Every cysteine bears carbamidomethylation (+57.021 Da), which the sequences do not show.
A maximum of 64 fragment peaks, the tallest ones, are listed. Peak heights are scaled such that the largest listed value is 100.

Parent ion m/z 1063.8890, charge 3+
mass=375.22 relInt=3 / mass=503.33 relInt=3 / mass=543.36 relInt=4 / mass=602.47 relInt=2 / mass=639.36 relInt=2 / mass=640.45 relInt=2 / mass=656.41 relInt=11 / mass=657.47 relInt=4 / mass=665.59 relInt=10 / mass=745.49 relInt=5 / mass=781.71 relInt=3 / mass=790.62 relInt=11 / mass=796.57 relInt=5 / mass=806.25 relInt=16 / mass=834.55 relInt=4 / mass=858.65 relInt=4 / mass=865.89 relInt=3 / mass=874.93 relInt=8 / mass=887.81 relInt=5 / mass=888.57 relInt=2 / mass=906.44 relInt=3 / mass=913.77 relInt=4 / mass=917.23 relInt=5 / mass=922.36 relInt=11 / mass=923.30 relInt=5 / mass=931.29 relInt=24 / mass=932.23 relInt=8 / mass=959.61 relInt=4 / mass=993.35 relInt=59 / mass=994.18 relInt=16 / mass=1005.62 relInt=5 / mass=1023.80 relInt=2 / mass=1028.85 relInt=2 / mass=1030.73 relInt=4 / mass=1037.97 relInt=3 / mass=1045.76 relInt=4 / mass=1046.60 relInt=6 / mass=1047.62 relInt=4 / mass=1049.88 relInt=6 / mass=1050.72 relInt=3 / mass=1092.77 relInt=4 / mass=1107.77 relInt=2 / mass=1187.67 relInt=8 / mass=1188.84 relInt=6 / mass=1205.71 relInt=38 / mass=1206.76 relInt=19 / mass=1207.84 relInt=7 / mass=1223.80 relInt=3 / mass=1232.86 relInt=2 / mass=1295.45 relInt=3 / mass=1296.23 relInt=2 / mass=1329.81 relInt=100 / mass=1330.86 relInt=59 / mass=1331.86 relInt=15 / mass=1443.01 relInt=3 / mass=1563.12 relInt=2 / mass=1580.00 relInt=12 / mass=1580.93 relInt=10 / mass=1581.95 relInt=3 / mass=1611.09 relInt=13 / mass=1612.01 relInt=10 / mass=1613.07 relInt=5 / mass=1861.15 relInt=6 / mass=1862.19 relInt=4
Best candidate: VNSAYQDKVSLPNYPAIPSDATLE(+14.02)VQSLR
Match confidence: 0.90
Modified residues: methylation on E24; Molecular formula: C141H225N37O47; Share of listed intensity explained: 72%; Cleavages seen: 15 of 28; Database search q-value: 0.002; Protein match: Aggrecan core protein (ACAN, P16112); Protein positions: 96-124; Observed mass: 3188.645 Da; Order not fixed by the main ion series: V1-K8, P12-N13, P15-A16, S19-D20, V25-Q26, S27-R29
Fragment assignments: 375.22 (y3), 602.47 (y5), 665.59 (y12++), 745.49 (y6), 781.71 (b14-H2O++), 790.62 (b14++), 806.25 (y15++), 858.65 (y7), 874.93 (b16++), 887.81 (y16++), 906.44 (b8), 922.36 (b17-H2O++), 931.29 (b17++), 959.61 (y8), 993.35 (y18++), 1005.62 (b9), 1030.73 (y9), 1049.88 (y19++), 1092.77 (b10), 1187.67 (b11-H2O), 1205.71 (b11), 1232.86 (y11), 1329.81 (y12), 1330.86 (y12 isotope), 1580.00 (b14), 1580.93 (b14 isotope), 1611.09 (y15), 1612.01 (y15 isotope), 1861.15 (b17), 1862.19 (b17 isotope)

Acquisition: Origin (species): Homo sapiens. Sample details: clinical group: normal disc. Proteins were subjected to digestion with trypsin. Spectra were acquired by CID fragmentation; the instrument was LTQ Orbitrap Velos. MS2 resolution: low (0.5 m/z tolerance).